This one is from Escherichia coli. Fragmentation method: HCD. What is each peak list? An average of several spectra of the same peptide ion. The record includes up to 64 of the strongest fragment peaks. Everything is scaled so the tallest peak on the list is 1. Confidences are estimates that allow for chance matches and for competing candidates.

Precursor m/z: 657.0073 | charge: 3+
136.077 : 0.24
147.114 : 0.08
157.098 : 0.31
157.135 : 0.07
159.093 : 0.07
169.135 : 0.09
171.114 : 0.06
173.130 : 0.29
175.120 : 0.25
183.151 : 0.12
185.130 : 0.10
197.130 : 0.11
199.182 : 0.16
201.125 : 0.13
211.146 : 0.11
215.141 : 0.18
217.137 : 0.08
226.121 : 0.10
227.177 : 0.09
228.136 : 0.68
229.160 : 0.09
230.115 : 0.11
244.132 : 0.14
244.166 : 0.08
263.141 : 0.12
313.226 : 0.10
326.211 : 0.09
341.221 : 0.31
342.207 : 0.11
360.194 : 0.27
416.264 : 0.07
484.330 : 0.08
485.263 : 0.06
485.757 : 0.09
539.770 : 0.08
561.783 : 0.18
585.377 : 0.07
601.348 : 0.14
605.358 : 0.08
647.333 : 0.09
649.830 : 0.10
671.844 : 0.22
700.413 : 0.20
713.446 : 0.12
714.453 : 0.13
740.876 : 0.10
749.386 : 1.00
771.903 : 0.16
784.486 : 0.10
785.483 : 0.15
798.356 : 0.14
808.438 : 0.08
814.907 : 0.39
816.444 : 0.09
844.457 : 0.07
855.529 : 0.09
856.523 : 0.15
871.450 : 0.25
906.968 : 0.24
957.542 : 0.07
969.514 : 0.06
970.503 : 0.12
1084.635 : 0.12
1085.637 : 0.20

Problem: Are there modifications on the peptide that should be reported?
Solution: Yes, the peptide bears carbamylation on the N-terminus.

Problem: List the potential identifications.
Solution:
#1 (+43.01)-LALMPQRDWDVNAAAVR (0.99)

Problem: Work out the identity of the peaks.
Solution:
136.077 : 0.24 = ?
147.114 : 0.08 = ?
157.098 : 0.31 = b1
157.135 : 0.07 = AL-CO internal
159.093 : 0.07 = W immonium
169.135 : 0.09 = ?
171.114 : 0.06 = AV internal
173.130 : 0.29 = ?
175.120 : 0.25 = y1
183.151 : 0.12 = ?
185.130 : 0.10 = AL internal
197.130 : 0.11 = ?
199.182 : 0.16 = ?
201.125 : 0.13 = ?
211.146 : 0.11 = ?
215.141 : 0.18 = ?
217.137 : 0.08 = ?
226.121 : 0.10 = PQ internal
227.177 : 0.09 = ?
228.136 : 0.68 = b2
229.160 : 0.09 = ?
230.115 : 0.11 = ?
244.132 : 0.14 = ?
244.166 : 0.08 = ?
263.141 : 0.12 = ?
313.226 : 0.10 = a3
326.211 : 0.09 = ?
341.221 : 0.31 = b3
342.207 : 0.11 = ?
360.194 : 0.27 = ?
416.264 : 0.07 = y4
484.330 : 0.08 = ?
485.263 : 0.06 = ?
485.757 : 0.09 = ?
539.770 : 0.08 = ?
561.783 : 0.18 = ?
585.377 : 0.07 = ?
601.348 : 0.14 = y6
605.358 : 0.08 = ?
647.333 : 0.09 = ?
649.830 : 0.10 = ?
671.844 : 0.22 = ?
700.413 : 0.20 = y7
713.446 : 0.12 = ?
714.453 : 0.13 = ?
740.876 : 0.10 = y13-NH3++
749.386 : 1.00 = y13++
771.903 : 0.16 = ?
784.486 : 0.10 = ?
785.483 : 0.15 = ?
798.356 : 0.14 = PQRDWD internal
808.438 : 0.08 = ?
814.907 : 0.39 = y14++
816.444 : 0.09 = ?
844.457 : 0.07 = ?
855.529 : 0.09 = ?
856.523 : 0.15 = ?
871.450 : 0.25 = y15++
906.968 : 0.24 = y16++
957.542 : 0.07 = ?
969.514 : 0.06 = ?
970.503 : 0.12 = ?
1084.635 : 0.12 = ?
1085.637 : 0.20 = ?